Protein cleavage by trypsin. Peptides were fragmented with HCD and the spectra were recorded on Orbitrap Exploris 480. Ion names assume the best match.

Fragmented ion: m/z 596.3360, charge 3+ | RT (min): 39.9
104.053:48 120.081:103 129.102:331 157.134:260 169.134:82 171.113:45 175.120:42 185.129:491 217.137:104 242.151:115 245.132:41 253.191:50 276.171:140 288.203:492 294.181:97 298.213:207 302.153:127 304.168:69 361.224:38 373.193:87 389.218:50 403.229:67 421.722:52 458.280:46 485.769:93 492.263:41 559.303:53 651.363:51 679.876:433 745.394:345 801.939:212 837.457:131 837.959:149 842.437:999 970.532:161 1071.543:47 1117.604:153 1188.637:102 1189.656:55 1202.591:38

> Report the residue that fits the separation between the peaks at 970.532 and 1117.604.
gap=147.072; residue=phenylalanine (F); residue mass=147.068

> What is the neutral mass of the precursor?
1785.986 Da. Working: subtract the proton mass 1.00728 from the m/z, then multiply by 3.

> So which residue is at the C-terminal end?
R (arginine).

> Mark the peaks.
175.120 (y1), 288.203 (y2), 403.229 (y3), 373.193 (y6 2+), 842.437 (y7), 421.722 (y7 2+), 970.532 (y8), 485.769 (y8 2+), 1117.604 (y9), 559.303 (y9 2+), 1188.637 (y10), 651.363 (y11 2+), 679.876 (y12 2+), 801.939 (y14 2+), 837.457 (y15 2+), 185.129 (b2), 298.213 (b3), 157.134 (a2), 171.113 (internal GL), 217.137 (internal LM-CO), 242.151 (internal GLA), 245.132 (internal LM), 276.171 (internal FK), 302.153 (internal LMG), 389.218 (internal GLAF), 104.053 (imm. M), 120.081 (imm. F), 837.959 (y15 2+ 13C)

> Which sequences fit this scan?
IALMGLAFKPNIDDLR
Confidence: confident
Competing matches: none close

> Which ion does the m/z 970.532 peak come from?
That peak, m/z 970.532, is y8: the last 8 residues (KPNIDDLR), charge 1+.

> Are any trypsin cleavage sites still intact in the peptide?
Missed cleavages: none.

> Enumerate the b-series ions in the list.
b2 and b3.

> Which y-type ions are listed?
y1, y2, y3, y6, y7, y8, y9, y10, y11, y12, y14 and y15.